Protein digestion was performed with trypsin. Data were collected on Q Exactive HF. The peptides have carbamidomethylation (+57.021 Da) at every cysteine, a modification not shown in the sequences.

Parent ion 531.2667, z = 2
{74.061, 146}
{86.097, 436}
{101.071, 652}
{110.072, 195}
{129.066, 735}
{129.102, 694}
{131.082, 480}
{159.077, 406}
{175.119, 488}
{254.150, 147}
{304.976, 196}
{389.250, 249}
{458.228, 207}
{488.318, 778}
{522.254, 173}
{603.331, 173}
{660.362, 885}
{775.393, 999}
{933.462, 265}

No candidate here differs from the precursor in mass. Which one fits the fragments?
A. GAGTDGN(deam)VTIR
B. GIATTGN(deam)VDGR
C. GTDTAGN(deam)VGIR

A
Per candidate, the matched b and y ions number 7 for A, 1 for B and 2 for C.

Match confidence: very strong, 98%
Fragment ions:
ion	m/z
y1 +R	175.12
y3 +TI	389.25
y4 +V	488.32
y6 +GN(deam)	660.36
y7 +D	775.39
y9 +GT	933.46
b2 +GA	129.07
y9-H2O²⁺	458.23
a2	101.07
p-H2O²⁺	522.25
int(GT-CO)	131.08
int(GT)	159.08
T immonium	74.06
L/I immonium	86.10